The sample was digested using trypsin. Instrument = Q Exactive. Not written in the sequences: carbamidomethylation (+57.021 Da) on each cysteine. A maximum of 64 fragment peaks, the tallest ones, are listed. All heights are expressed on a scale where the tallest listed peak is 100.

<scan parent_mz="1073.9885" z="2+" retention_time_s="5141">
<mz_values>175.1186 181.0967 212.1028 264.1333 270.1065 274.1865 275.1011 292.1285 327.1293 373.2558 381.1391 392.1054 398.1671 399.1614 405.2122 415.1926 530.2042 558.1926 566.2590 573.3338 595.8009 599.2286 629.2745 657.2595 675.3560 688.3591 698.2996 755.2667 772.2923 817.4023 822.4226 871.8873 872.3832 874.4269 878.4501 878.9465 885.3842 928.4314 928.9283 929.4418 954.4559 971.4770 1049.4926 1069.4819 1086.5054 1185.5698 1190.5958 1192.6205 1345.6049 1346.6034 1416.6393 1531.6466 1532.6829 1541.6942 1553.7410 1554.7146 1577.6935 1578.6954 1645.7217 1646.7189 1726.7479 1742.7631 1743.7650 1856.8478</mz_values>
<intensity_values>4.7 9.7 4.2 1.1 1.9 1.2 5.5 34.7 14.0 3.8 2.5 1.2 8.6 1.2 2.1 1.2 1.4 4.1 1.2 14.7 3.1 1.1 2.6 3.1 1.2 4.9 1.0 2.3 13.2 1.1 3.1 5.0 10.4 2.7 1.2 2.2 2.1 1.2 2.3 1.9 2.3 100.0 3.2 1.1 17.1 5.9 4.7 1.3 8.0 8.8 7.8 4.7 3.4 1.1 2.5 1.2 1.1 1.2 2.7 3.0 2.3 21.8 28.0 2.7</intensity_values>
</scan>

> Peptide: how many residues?
Its length is 19 residues.

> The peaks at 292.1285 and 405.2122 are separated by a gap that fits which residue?
The separation is 113.0837, consistent with leucine or isoleucine (L/I) at residue mass 113.0841.

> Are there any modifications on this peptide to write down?
No reportable modification.

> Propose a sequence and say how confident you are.
1. YQIPNDACVDPGEDAEVVR (confidence 0.99)

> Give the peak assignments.
y1: 175.1186
y2: 274.1865
y3: 373.2558
y5: 573.3338
y6: 688.3591
y7: 817.4023
y8: 874.4269
y9: 971.4770
y10: 1086.5054
y11: 1185.5698
y12: 1345.6049
y13: 1416.6393
y15: 1645.7217
y16: 1742.7631
y16^2: 871.8873
y17^2: 928.4314
b2: 292.1285
b3: 405.2122
y9-NH3: 954.4559
y10-NH3: 1069.4819
b2-NH3: 275.1011
a2: 264.1333
internal-PN: 212.1028
internal-DPG: 270.1065
internal-PND: 327.1293
internal-PNDA: 398.1671
internal-PNDAC: 558.1926
internal-PGEDAE: 599.2286
y16^2 13C: 872.3832
y17^2 13C: 928.9283
y12 13C: 1346.6034
y15 13C: 1646.7189
y16 13C: 1743.7650

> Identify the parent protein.
Guanine nucleotide-binding protein G(s) subunit alpha (MEDL_2858, A0A8S3PW16), residues 98 to 116.